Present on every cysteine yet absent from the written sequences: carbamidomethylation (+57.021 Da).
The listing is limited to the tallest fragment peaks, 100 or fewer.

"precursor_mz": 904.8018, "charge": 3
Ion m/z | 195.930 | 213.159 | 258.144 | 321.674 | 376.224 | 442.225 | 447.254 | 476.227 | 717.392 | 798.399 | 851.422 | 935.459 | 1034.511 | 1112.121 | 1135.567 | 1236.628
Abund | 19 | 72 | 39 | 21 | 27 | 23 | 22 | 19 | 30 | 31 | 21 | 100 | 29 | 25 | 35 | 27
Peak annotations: [(376.224, "y3"), (447.254, "y4"), (798.399, "y7"), (935.459, "y8"), (1034.511, "y9"), (1135.567, "y10"), (1236.628, "y11"), (213.159, "b2"), (442.225, "b4"), (717.392, "b6"), (258.144, "y2-NH3")]
Best hit: VINDKFTIVEGLM[+15.9949]TTVHSYTATQK
Probability: 0.90
Molecular formula: C120H194N30O39S; Monoisotopic mass: 2711.3840 Da; Precursor error: -0.2 ppm; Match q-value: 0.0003; Protein match: Glyceraldehyde-3-phosphate dehydrogenase (BJF96_g223, A0A2J8EG89); Position in protein: 163-186; Order not shown by the fragments: V1-I2, N3-D4, K5-F6, T7-M13, S18-T20, T22-K24

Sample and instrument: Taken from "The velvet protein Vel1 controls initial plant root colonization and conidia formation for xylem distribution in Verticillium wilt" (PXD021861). Species of origin: Verticillium dahliae JR2. Sample conditions: strain: JR2; material: mycelium; medium: potato dextrose medium; time: 72 h growth; extract: GFP-Trap affinity pull-down. Proteins were proteolysed with trypsin. The instrument in this experiment was Q Exactive HF. The peak lists were processed by MaxQuant, which moves fragments of known charge to their 1+ m/z.